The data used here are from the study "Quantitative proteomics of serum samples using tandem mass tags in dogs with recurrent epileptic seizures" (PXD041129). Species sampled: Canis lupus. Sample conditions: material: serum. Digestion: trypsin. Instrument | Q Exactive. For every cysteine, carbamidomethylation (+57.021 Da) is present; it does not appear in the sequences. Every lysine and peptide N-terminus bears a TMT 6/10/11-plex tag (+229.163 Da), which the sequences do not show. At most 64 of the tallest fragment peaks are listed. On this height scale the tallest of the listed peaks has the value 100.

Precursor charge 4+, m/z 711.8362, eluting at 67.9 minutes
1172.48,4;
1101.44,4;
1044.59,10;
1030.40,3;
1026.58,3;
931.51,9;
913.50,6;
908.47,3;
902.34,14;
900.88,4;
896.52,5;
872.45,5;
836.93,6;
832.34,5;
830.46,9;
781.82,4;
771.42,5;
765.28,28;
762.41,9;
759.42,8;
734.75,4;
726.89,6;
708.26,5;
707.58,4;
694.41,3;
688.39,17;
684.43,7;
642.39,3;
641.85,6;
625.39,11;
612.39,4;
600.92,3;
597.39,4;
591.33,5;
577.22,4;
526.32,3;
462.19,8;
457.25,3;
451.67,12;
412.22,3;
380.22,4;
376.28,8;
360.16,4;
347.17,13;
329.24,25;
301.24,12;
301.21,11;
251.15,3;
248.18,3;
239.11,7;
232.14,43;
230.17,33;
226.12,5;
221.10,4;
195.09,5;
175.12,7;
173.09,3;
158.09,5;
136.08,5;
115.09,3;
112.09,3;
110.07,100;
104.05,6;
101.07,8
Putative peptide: VPFDAATLHTSTAMAAQHGMDDDGR (confident, 99%)
PTMs: only the fixed ones
Bond coverage: 20 of 24
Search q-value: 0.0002
Peak assignments: immonium H at 110.07; y2 at 232.14; cleaved tag at 230.17; y7 at 765.28; b1 at 329.24; b4 at 688.39; y8 at 902.34; y3 at 347.17; a1 at 301.24; y8++ at 451.67; b8 at 1044.59; b6 at 830.46; b7 at 931.51; b13-H2O++ at 762.41; y4 at 462.19; immonium Q at 101.07; b5 at 759.42; int. HT at 239.11; y1 at 175.12; b7-H2O at 913.50; b10++ at 641.85; b12-H2O++ at 726.89; b14++ at 836.93; immonium M at 104.05; b15++ at 872.45; b9++ at 591.33; b13++ at 771.42; y1-NH3 at 158.09; y16++ at 832.34; y6 at 708.26; int. HG at 195.09; y10 at 1101.44; precursor-NH3++++ at 707.58; y17++ at 900.88; int. PFD at 360.16; y11 at 1172.48; y5 at 577.22; y15++ at 781.82; int. HT-H2O at 221.10; int. LH at 251.15; immonium R-NH3 at 112.09; y9 at 1030.40; y17+++ at 600.92; b8-H2O at 1026.58; int. AT at 173.09